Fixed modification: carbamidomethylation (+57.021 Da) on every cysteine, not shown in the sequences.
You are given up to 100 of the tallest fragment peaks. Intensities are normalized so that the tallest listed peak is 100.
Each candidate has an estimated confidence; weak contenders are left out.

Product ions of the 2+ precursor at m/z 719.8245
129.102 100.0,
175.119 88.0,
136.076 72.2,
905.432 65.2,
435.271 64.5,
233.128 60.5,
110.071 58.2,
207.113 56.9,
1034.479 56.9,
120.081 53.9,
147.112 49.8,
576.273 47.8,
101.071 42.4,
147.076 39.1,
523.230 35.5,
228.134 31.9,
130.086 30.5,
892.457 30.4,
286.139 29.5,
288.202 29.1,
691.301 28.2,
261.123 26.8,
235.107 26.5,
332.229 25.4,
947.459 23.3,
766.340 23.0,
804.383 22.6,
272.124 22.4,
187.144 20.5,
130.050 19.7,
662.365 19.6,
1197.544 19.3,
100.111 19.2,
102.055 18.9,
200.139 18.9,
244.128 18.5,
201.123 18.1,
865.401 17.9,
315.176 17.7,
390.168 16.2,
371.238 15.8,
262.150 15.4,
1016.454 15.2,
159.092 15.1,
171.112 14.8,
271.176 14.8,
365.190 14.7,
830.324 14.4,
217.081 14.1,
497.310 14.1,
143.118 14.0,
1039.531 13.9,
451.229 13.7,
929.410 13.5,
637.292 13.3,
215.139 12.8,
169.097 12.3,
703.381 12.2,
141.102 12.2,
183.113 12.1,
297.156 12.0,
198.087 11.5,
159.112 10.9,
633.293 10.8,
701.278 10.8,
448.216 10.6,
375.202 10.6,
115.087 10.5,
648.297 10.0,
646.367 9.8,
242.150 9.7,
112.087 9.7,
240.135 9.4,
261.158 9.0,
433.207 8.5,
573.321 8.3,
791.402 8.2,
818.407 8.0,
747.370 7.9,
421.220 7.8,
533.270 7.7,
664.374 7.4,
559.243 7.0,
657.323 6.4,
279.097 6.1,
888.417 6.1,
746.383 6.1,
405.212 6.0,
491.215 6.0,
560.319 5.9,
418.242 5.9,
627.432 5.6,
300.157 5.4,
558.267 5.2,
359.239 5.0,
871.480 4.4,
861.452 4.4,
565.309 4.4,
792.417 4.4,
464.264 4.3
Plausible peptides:
- GSPYETLDQGESR - confident, 99%
PTMs: none | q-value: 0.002 | Organism: Schistosoma mansoni | Neutral mass: 1437.634 Da | Stretches of unproven order: G1-P3, G10-E11
Interpreted peaks: 101.07 -> imm Q, 102.06 -> imm E, 112.09 -> imm R-NH3, 136.08 -> imm Y, 175.12 -> y1, 262.15 -> y2, 390.17 -> int. PYE, 448.22 -> y4, 491.22 -> int. PYET, 558.27 -> y5-H2O, 559.24 -> y5-NH3, 576.27 -> y5, 691.30 -> y6, 804.38 -> y7, 905.43 -> y8, 1016.45 -> y9-H2O, 1034.48 -> y9, 1197.54 -> y10

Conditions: Biological source: Schistosoma mansoni. The sample: material: male posterior third (back end); time: adult, 45 days after mouse infection; sex: male. Enzyme used for proteolysis: trypsin.